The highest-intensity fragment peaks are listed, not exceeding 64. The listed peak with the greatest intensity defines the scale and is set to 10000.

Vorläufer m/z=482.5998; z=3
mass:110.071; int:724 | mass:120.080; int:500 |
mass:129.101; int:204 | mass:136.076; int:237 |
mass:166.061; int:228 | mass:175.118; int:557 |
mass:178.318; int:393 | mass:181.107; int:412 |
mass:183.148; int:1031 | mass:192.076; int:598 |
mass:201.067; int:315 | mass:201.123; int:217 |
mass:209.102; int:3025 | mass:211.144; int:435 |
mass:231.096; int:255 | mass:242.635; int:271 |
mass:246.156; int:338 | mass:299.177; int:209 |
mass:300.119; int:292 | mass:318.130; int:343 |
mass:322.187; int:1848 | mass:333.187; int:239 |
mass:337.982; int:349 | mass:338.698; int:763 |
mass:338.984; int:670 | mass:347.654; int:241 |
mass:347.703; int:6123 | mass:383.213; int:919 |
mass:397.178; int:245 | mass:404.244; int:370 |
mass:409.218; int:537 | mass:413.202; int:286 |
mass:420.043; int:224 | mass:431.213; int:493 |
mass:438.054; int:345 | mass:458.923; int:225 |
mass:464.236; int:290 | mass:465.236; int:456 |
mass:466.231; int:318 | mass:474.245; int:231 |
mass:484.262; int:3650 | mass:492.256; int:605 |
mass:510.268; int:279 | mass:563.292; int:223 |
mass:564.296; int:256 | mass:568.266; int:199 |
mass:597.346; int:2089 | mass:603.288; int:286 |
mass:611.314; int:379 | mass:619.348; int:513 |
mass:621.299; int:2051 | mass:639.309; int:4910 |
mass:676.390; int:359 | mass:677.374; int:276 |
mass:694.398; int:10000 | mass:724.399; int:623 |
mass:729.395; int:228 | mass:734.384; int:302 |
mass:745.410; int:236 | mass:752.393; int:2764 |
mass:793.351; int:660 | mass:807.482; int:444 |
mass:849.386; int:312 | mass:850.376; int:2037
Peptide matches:
- AHLSTEIPLTHAR | 0.99
PTMs: none; Formula: C63H104N20O19; Precursor error: -0.8 ppm; Backbone bonds with an ion: 12 of 12; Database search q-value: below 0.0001; Stretches of unproven order: none
Assigned peaks: y6 (694.398), y6^2 (347.703), b6 (639.309), y4 (484.262), b2 (209.102), b7 (752.393), y5 (597.346), b6-H2O (621.299), b3 (322.187), int(IP-CO) (183.148), y3 (383.213), y6-H2O^2 (338.698), imm H (110.071), a7 (724.399), b5-H2O (492.256), y1 (175.118), b4 (409.218), y11^2 (619.348), int(LSTE) (431.213), y7 (807.482), int(IP) (211.144), a2 (181.107), a6 (611.314), y7^2 (404.244), y6-H2O (676.390), int(STE) (318.130), y2 (246.156), b7-H2O (734.384), int(STE-H2O) (300.119), b5 (510.268), y6-NH3 (677.374), y4^2 (242.635), int(TE) (231.096), y12^3 (458.923), int(LS) (201.123), y5^2 (299.177)

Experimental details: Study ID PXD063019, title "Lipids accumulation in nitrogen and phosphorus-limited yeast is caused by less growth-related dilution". Species listed for the study: Yarrowia lipolytica and Rhodotorula toruloides. Experimental condition: strain: IFO0880; material: cells; method: label-free data-dependent acquisition, Orbitrap Fusion Lumos. Enzyme: trypsin. The peptide ions were fragmented by HCD.